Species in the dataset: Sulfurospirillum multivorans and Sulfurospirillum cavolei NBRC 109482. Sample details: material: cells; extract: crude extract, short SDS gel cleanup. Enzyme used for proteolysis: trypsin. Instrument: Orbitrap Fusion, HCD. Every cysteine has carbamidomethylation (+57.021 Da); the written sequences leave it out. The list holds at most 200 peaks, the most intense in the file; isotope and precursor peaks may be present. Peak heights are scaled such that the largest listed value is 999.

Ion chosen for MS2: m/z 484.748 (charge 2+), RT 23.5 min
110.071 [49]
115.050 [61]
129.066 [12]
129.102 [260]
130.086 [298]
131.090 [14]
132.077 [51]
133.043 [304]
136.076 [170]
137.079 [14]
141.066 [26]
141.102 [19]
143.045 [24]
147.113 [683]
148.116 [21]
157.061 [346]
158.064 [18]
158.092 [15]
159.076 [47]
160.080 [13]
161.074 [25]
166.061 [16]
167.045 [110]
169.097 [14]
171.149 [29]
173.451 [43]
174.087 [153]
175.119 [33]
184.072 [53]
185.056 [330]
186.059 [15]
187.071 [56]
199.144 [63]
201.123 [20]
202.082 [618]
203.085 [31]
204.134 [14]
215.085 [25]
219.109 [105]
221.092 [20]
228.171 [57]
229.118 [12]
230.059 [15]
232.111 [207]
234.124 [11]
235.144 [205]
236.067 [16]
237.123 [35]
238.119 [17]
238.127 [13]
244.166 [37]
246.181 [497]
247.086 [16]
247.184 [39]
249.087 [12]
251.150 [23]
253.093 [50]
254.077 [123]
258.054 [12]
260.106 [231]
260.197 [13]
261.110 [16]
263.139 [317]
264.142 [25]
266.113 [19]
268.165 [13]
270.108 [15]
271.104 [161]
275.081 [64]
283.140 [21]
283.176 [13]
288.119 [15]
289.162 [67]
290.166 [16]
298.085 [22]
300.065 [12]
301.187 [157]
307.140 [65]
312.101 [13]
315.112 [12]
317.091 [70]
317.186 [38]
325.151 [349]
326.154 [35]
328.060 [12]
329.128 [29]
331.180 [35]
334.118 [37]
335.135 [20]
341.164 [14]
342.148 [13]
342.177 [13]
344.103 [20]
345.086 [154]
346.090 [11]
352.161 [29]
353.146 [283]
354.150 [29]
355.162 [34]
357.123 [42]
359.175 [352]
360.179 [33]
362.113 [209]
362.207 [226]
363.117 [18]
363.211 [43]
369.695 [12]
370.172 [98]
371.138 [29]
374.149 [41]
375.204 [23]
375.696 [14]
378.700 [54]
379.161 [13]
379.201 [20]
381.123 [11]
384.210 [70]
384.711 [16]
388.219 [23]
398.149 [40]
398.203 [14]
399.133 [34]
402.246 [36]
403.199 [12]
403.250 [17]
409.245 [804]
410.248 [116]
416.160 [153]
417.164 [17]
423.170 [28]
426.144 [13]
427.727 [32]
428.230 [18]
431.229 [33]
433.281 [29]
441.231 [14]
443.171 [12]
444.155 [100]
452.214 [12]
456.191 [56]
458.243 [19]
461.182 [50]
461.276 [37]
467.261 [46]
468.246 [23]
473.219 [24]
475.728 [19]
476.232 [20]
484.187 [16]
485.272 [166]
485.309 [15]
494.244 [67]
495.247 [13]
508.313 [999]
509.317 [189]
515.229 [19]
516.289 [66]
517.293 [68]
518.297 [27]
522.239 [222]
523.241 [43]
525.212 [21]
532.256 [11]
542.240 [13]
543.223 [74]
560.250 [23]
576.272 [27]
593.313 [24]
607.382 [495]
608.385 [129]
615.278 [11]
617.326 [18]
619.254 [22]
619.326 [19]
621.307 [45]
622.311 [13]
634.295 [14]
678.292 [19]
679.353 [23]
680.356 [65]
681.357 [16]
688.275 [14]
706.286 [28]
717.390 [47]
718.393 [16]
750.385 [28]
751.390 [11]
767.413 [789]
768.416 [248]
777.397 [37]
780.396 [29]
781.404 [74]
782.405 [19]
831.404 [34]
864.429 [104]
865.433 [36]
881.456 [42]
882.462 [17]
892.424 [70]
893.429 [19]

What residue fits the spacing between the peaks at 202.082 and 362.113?
Difference 160.031, in line with cysteine (C) with carbamidomethylation (residue mass 160.031).

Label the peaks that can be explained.
147.11  y1
246.18  y2
409.25  y3
508.31  y4
607.38  y5
767.41  y6
384.21  y6^2
881.46  y7
441.23  y7^2
202.08  b2
362.11  b3
461.18  b4
560.25  b5
129.10  y1-18
130.09  y1-17
228.17  y2-18
750.39  y6-17
375.70  y6-17^2
864.43  y7-17
184.07  b2-18
185.06  b2-17
344.10  b3-18
345.09  b3-17
443.17  b4-18
444.16  b4-17
542.24  b5-18
543.22  b5-17
706.29  b6-17
174.09  a2
334.12  a3
532.26  a5
476.23  precursor-17^2
171.15  int VV-28
199.14  int VV
232.11  int CV-28
235.14  int VY-28
247.09  int NC-28
260.11  int CV
263.14  int VY
275.08  int NC
359.18  int CVV
362.21  int VVY
374.15  int NCV
461.28  int VVYV
473.22  int NCVV
522.24  int CVVY
133.04  immonium C(cam)
136.08  immonium Y
131.09  y1-17 13C
137.08  immonium Y 13C
148.12  y1 13C
186.06  b2-17 13C
203.09  b2 13C
247.18  y2 13C
261.11  int CV 13C
264.14  int VY 13C
346.09  b3-17 13C
360.18  int CVV 13C
363.12  b3 13C
363.21  int VVY 13C
384.71  y6^2 13C
410.25  y3 13C
509.32  y4 13C
523.24  int CVVY 13C
608.39  y5 13C
751.39  y6-17 13C
768.42  y6 13C
865.43  y7-17 13C
882.46  y7 13C

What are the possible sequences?
- SNCVVYVK, near certain

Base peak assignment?
The signal at m/z 508.313 corresponds to y4, namely the last 4 residues (VYVK), charge 1+.